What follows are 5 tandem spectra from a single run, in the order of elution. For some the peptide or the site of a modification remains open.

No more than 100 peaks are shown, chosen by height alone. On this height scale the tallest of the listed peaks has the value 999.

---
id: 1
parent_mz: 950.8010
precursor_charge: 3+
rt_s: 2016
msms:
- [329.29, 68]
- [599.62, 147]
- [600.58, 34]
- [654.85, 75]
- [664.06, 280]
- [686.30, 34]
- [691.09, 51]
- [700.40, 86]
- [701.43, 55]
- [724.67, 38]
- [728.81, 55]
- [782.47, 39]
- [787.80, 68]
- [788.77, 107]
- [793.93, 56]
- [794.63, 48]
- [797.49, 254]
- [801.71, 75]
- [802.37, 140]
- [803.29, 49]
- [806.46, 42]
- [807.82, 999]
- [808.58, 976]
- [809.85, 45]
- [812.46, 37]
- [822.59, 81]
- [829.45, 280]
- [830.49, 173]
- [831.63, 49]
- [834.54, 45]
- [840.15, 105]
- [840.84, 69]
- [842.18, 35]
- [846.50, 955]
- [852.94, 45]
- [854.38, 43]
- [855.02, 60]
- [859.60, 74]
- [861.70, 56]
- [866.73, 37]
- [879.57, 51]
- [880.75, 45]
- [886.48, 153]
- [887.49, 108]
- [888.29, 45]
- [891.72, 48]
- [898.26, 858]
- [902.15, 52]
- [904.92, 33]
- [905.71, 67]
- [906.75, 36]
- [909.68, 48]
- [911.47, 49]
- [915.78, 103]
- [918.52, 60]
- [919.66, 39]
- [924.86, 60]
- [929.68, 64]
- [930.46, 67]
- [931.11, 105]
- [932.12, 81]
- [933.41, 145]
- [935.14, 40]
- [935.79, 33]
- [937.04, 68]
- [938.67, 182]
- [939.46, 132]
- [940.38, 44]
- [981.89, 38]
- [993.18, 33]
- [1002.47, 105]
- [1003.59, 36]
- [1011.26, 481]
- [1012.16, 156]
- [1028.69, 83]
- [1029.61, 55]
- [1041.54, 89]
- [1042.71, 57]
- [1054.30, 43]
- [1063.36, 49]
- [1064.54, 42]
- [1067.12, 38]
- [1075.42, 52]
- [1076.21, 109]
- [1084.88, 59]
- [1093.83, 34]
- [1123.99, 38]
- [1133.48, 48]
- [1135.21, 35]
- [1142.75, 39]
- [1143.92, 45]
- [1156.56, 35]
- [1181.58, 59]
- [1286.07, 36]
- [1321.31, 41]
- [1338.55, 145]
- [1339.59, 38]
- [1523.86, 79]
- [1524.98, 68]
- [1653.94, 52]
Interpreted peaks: y6 = 700.40, y7 +E = 829.45, y9 +PD = 1041.54, y10++ +R = 599.62, y11++ +E = 664.06, y17++ = 1028.69, y19++ +VE = 1142.75, y20+++ +H = 807.82, y21+++ +D = 846.50, b13 = 1523.86, b15++ +ER = 904.92, b17++ +PD = 1011.26, b23++ = 1338.55, y7 isotope = 830.49, y9 isotope = 1042.71, b13 isotope = 1524.98
Best match: VVDDHVEVHARHEERPDEHGFIAR picked at isotope +1
Est. probability: 85%
Other candidates: something else [15%]
PTMs: none
Calculated mass: 2848.3753 Da
Precursor neutral mass: 2849.381 Da (M+1 peak)

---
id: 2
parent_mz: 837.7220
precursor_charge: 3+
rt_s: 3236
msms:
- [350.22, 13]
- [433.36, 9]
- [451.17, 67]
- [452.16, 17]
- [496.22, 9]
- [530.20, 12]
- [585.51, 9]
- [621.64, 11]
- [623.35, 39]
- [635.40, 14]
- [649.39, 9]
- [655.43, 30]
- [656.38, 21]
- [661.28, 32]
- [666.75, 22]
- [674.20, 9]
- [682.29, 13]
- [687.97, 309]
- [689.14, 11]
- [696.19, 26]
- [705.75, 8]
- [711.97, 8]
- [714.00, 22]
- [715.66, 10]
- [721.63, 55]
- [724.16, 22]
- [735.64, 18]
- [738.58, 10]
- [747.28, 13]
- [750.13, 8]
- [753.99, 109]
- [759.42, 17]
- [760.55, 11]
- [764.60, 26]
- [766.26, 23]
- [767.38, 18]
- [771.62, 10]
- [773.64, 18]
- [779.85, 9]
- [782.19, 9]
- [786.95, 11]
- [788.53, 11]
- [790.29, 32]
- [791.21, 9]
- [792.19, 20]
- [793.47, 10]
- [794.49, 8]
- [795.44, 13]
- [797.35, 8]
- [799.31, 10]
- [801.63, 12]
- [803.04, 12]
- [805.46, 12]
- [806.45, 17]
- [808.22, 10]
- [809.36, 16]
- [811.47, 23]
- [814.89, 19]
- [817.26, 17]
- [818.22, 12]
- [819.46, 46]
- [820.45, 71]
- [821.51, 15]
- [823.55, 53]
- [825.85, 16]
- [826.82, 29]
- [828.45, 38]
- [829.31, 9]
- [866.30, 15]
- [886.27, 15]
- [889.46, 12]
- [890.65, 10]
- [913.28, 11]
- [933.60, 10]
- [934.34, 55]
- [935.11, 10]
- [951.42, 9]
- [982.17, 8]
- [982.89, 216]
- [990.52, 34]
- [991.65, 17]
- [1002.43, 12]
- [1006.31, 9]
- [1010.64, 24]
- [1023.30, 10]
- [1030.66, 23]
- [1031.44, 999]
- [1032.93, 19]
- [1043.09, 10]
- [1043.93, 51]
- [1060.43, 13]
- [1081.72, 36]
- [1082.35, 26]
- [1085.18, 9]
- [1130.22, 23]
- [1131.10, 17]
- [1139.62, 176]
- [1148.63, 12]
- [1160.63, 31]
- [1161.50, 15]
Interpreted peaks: y11++ = 714.00, y16++ = 982.89, y17++ +P = 1031.44, y17+++ = 687.97, y18++ +T = 1081.72, b4 = 451.17, b4 isotope = 452.16
Best match: SFDTPPPPMDEKH[Carbamidomethyl]NYYTSISK
Est. probability: 10%
Other candidates: SFDTPPPPMDEK[Carbamidomethyl]HNYYTSISK [10%]; SFDTPPPPMDE[Carbamidomethyl]KHNYYTSISK [10%]; something else [70%]
Precursor neutral mass: 2510.144 Da

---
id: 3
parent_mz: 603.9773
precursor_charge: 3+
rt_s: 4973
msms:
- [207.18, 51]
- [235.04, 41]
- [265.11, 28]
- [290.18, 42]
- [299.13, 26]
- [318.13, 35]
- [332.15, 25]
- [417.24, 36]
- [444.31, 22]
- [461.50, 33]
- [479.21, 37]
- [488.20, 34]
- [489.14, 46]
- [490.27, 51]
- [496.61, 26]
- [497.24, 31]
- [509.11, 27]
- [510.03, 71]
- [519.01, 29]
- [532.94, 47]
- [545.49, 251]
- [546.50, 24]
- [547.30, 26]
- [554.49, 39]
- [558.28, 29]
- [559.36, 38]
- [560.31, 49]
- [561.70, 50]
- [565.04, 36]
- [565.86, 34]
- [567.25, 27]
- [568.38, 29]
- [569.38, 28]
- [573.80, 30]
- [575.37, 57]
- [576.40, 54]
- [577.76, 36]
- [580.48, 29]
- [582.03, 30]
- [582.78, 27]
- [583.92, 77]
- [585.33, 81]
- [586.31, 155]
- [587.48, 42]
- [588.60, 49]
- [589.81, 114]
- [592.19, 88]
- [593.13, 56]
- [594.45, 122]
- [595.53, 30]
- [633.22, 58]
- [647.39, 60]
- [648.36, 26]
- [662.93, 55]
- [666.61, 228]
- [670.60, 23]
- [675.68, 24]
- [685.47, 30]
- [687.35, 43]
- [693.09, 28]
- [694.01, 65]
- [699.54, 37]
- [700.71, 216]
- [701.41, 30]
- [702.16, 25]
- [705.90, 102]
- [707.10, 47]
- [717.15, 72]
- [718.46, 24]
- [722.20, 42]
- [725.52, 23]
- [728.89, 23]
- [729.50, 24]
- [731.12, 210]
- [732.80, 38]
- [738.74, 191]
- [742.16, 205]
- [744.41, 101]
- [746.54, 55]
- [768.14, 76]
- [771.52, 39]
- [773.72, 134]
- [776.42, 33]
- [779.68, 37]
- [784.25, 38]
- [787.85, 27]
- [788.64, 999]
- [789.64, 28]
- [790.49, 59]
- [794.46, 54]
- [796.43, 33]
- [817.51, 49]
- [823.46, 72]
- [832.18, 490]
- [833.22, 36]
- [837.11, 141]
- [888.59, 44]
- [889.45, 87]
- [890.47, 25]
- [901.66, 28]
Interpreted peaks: y10++ = 545.49, y12++ +EI = 666.61, y13++ +E = 731.12, y14++ +N[Deamidated] = 788.64, y15++ +S = 832.18, b2 +FS = 235.04, b4 +N[Deamidated]E = 479.21
Best match: FSN[Deamidated]EEIAMATVTALRR
Est. probability: 85%
Other candidates: something else [15%]
PTMs: deamidation on N3
Calculated mass: 1808.9091 Da
Precursor neutral mass: 1808.910 Da

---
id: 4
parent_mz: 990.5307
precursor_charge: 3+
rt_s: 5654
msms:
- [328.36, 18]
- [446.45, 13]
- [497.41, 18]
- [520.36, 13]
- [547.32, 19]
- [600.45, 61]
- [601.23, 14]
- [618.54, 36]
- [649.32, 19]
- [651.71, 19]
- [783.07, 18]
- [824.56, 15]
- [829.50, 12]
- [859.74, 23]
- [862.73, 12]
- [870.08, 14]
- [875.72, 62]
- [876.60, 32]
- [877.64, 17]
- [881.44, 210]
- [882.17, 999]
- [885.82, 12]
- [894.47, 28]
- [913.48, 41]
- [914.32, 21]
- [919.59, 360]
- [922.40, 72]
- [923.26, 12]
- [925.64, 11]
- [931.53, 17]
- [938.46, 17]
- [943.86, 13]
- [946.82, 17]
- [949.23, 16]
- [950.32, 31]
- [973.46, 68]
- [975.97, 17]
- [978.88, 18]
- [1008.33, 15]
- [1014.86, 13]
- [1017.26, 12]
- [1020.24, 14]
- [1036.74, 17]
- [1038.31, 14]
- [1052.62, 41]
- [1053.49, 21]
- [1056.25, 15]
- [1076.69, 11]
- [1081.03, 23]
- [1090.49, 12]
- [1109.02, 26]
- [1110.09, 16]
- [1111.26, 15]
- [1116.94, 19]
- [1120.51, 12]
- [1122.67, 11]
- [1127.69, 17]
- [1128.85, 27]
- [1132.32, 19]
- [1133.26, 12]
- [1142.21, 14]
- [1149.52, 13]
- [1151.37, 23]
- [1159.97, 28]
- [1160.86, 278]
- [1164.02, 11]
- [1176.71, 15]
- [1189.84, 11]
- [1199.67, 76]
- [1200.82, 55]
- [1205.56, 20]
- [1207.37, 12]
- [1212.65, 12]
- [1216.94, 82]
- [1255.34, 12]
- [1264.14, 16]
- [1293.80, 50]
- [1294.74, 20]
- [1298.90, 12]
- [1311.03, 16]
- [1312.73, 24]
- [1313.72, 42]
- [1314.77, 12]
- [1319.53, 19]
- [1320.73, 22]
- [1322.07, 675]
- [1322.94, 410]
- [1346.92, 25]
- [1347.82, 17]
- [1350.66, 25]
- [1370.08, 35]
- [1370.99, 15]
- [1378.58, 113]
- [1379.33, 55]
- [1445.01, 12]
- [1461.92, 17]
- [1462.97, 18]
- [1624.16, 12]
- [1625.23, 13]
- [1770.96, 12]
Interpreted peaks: y6 = 618.54, y8 +QL = 859.74, y11 +PQD = 1199.67, y12 +F = 1346.92, y18++ = 1052.62, y20++ +SQ = 1159.97, y21++ +I = 1216.94, y23++ +PL = 1322.07, y23+++ = 881.44, y24++ +I = 1378.58, y24+++ = 919.59, y23-H2O++ = 1312.73, y11 isotope = 1200.82, y12 isotope = 1347.82
Best match: TIIPLISQC[Carbamidomethyl]TPK[Carbamidomethyl]VDFPQDQLATLTGR
Est. probability: 60%
Other candidates: TIIPLISQC[Carbamidomethyl]TPKVD[Carbamidomethyl]FPQDQLATLTGR [15%]; something else [25%]
Precursor neutral mass: 2968.570 Da

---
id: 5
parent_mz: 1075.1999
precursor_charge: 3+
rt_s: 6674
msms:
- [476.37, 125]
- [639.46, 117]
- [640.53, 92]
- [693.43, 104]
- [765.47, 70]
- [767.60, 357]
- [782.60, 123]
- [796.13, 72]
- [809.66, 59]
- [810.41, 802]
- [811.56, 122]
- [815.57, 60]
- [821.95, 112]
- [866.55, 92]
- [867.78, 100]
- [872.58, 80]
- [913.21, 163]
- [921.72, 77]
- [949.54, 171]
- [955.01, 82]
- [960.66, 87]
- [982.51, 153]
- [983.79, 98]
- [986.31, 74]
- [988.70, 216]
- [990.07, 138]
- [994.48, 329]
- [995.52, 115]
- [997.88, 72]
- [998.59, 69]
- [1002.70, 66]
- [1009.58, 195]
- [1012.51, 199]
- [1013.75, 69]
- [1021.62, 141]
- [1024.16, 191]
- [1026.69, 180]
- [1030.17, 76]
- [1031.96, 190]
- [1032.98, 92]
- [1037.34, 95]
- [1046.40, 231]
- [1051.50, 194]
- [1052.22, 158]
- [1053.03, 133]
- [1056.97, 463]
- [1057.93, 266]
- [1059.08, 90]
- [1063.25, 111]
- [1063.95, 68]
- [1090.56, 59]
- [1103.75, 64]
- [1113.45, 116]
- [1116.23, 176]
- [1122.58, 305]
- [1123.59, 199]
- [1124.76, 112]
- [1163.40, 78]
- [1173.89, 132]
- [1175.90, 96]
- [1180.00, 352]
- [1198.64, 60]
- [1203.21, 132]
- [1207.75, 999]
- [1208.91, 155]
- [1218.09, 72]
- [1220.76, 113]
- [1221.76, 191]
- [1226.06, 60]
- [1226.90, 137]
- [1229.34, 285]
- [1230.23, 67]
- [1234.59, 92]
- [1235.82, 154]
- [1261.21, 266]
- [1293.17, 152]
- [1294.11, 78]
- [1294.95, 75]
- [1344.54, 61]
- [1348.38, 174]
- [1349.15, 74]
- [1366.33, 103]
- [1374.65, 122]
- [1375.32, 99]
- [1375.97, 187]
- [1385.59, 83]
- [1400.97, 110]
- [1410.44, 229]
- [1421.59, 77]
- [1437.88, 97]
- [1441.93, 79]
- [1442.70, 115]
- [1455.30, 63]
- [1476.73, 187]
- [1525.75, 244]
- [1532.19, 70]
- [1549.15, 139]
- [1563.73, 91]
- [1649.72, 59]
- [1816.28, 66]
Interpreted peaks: y4 = 476.37, y5 +Y = 639.46, y6 +Q = 767.60, y7 +V = 866.55, y8 +Q = 994.48, y9 +Q = 1122.58, y10 +V = 1221.76, y12 +GY = 1441.93, y18++ = 1052.22, y21++ +PLT = 1207.75, b7 = 810.41, b11 = 1234.59, b19++ = 1051.50, b21++ +QQ = 1180.00, b22++ +V = 1229.34, b24++ +QY = 1374.65, b25++ +A = 1410.44, y21-H2O++ = 1198.64, b7 isotope = 811.56, y9 isotope = 1123.59
Best match: [Carbamidomethyl]-THTQDAVPLTLGQEFSGYVQQVQYAMVR
Est. probability: 35%
Other candidates: THTQD[Carbamidomethyl]AVPLTLGQEFSGYVQQVQYAMVR [20%]; TH[Carbamidomethyl]TQDAVPLTLGQEFSGYVQQVQYAMVR [20%]; something else [25%]
Precursor neutral mass: 3222.578 Da

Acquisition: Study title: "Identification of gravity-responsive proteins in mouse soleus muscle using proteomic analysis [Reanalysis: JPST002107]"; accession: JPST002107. The sample analysed here came from Mus musculus. Enzymatic digestion was performed using trypsin. Spectra were acquired on LTQ Orbitrap Elite. The fragment scans are low resolution (about ±0.5 m/z).